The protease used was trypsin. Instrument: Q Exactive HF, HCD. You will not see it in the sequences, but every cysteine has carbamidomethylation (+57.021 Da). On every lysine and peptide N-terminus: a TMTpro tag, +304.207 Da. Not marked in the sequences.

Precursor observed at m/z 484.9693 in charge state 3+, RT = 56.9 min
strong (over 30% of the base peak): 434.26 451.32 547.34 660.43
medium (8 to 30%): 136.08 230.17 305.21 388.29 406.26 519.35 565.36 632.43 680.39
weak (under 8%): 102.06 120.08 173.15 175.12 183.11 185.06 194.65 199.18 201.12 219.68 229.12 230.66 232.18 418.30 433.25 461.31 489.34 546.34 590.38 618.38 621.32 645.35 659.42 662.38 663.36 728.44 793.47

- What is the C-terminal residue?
  Lysine, i.e. K.

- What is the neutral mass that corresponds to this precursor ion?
  1451.886 Da, found by subtracting 1.00728 from the m/z and multiplying the difference by 3.

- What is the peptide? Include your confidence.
  1) EILIDNK, 99%

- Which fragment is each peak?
  102.06 is imm(E) | 201.12 is int(ID-CO) | 229.12 is int(ID) | 305.21 is whole tag | 406.26 is a1 | 434.26 is b1 | 451.32 is y1 | 519.35 is a2 | 547.34 is b2 | 565.36 is y2 | 632.43 is a3 | 660.43 is b3 | 662.38 is y3-H2O | 663.36 is y3-NH3 | 680.39 is y3 | 793.47 is y4

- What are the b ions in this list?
  b1, b2 and b3.

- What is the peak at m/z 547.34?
  m/z 547.34 represents b2, namely the first 2 residues (EI), charge 1+.

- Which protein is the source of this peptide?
  Nuclear transport factor 2 (NTF2) family protein (MUK11.15, Q9FMC7), residues 96 to 102.